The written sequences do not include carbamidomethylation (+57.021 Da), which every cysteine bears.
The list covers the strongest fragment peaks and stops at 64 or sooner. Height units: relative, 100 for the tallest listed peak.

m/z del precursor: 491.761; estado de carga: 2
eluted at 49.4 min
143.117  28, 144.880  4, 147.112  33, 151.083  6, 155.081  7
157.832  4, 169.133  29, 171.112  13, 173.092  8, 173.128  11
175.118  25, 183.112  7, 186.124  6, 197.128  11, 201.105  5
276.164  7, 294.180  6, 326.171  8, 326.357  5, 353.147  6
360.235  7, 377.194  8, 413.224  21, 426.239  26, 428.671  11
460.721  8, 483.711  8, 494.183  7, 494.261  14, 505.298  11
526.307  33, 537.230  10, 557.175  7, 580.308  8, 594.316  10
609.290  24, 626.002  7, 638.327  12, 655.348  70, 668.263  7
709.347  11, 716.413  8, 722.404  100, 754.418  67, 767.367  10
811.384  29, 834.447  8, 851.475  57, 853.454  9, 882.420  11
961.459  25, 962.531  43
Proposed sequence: MPVEIHTR (prob. 99%)
Modified residues: none
Molecular formula: C42H71N13O12S
Calculated monoisotopic mass: 981.5066 Da
Share of listed intensity explained: 37%
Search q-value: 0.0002
Taxon: Bdellovibrio bacteriovorus
Order taken from the database: none
Assigned peaks: y1 +R = 175.12 | y2 +T = 276.16 | y3 +H = 413.22 | y4 +I = 526.31 | y5 +E = 655.35 | y6 +V = 754.42 | y7 +P = 851.48 | y7 2+ = 426.24 | y5-NH3 = 638.33 | y7-NH3 = 834.45 | a2 = 201.11 | int. PVE = 326.17

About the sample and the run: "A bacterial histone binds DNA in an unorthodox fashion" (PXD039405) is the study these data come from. Sample conditions: organism: Bdellovibrio bacteriovorus; material: cells; extract: whole cell extract; method: Q Exactive, HCD, 120 min gradient. Proteins were subjected to digestion with trypsin. Dissociation method: HCD.